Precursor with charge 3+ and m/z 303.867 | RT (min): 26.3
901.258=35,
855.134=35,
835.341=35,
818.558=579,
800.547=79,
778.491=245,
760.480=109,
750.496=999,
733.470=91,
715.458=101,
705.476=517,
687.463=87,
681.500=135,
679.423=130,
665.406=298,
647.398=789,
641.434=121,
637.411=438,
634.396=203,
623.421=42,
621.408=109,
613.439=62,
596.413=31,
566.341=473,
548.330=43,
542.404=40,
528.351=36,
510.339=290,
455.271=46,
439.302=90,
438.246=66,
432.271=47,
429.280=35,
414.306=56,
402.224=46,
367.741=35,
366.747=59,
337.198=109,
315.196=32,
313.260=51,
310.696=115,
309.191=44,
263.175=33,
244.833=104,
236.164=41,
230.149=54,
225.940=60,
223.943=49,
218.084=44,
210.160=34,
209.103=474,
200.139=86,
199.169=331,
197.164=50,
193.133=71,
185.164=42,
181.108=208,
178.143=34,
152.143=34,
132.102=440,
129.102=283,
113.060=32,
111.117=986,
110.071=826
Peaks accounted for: 132.102 y1, 209.103 b2, 337.198 b3, 438.246 b4, 566.341 b5, 665.406 b6, 778.491 b7, 548.330 b5-H2O, 647.398 b6-H2O, 760.480 b7-H2O, 181.108 a2, 637.411 a6, 750.496 a7, 429.280 int. AKTK, 110.071 imm. H
Candidate: HAKTKVLL
Estimated probability: 0.99
Competing matches: nothing close
Theoretical neutral mass: 908.5807 Da
Matched intensity: 49%
From protein: Spermatogenesis-associated protein 24 (SPATA24, Q86W54)
Residues: 67-74
Protein's organism: Homo sapiens
Measured neutral mass: 908.579 Da
Order not fixed by the main ion series: H1-A2

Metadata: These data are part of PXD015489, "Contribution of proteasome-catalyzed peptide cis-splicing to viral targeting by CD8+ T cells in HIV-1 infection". Taxonomy: Homo sapiens. The sample: strain: C8166; material: T cell line cells; treatment: HIV-1 IIIB infection; extract: HLA class I-bound peptides (W6/32 immunoprecipitation). The experiment did not involve protease digestion of the sample. The instrument was Orbitrap Fusion Lumos.